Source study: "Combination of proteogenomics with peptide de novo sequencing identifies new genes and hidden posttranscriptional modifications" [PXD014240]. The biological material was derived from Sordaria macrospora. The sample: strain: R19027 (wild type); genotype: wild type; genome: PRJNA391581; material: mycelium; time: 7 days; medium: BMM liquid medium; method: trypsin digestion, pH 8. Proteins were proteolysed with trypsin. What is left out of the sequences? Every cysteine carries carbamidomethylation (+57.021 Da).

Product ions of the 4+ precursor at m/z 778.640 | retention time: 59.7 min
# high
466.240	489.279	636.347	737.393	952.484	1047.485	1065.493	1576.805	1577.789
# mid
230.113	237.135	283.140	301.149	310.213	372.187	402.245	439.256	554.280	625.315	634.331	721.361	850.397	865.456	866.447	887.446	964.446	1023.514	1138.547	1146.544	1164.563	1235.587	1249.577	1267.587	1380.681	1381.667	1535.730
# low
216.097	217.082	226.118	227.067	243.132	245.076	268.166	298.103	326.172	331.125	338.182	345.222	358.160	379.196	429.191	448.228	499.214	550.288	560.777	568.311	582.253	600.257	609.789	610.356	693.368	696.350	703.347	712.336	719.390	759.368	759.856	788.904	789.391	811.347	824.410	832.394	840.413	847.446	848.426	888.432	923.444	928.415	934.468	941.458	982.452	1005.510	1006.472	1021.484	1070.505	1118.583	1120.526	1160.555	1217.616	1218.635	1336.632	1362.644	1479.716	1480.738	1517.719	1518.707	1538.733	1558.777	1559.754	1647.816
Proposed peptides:
- HVTQPASENTVATQAPVIEDASQTFSGGIR [99%]
Elemental formula: C132H211N39O48
Calculated mass: 3110.5269 Da
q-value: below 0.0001
Residues whose order the peaks leave open: H1-V2, P5-A6, G28-R30
Ions assigned:
ion	m/z
internal-NT	216.10
internal-SE	217.08
internal-QP	226.12
internal-ED-H2O	227.07
internal-TQ	230.11
b2	237.14
internal-IE	243.13
internal-ED	245.08
internal-APV	268.17
internal-ATQ-H2O	283.14
internal-ATQ	301.15
internal-PVI	310.21
internal-SEN	331.13
b3	338.18
y3	345.22
internal-IED	358.16
internal-ATQA	372.19
y4	402.25
internal-PVIE	439.26
b4-H2O	448.23
b4	466.24
y5	489.28
internal-PASEN	499.21
internal-PVIED	554.28
y11-H2O 2+	560.78
internal-PASENT	600.26
b12-NH3 2+	609.79
internal-PVIEDA	625.32
b6	634.33
y6	636.35
a7	693.37
b7-H2O	703.35
y7-H2O	719.39
b7	721.36
y7	737.39
b15-H2O 2+	759.37
b15-NH3 2+	759.86
y15 2+	788.90
y16 2+	824.41
b8-H2O	832.39
y8-H2O	847.45
y8-NH3	848.43
b8	850.40
y8	865.46
b17 2+	866.45
y17 2+	888.43
y9-H2O	934.47
y9	952.48
b9	964.45
y10-H2O	1005.51
y10	1023.51
b10-H2O	1047.49
b10	1065.49
y11-H2O	1120.53
y11	1138.55
b11-H2O	1146.54
b11	1164.56
b12	1235.59
y12-H2O	1249.58
y12	1267.59
b13	1336.63
y13-H2O	1362.64
y13	1380.68
y14	1479.72
b15-H2O	1517.72
b15-NH3	1518.71
b15	1535.73
y15-H2O	1558.78
y15-NH3	1559.75
y15	1576.81
y16	1647.82